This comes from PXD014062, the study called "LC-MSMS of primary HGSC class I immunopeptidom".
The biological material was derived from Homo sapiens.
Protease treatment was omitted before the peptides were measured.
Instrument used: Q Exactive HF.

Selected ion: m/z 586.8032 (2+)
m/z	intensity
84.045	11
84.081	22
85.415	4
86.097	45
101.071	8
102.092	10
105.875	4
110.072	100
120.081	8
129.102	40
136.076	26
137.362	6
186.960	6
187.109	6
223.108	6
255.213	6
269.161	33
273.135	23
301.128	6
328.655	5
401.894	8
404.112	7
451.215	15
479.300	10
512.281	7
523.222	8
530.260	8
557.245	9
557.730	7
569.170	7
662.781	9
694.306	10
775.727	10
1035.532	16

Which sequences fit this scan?
HYQQHPLHL
Reliability: very high

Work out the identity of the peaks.
269.161 is y2, 479.300 is y4, 1035.532 is y8, 301.128 is b2, 557.245 is b4, 694.306 is b5, 273.135 is a2, 84.045 is imm(Q-NH3), 86.097 is imm(L/I), 101.071 is imm(Q), 110.072 is imm(H), 136.076 is imm(Y)

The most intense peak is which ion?
The identity of the m/z 110.072 peak is imm(H): the immonium ion of histidine.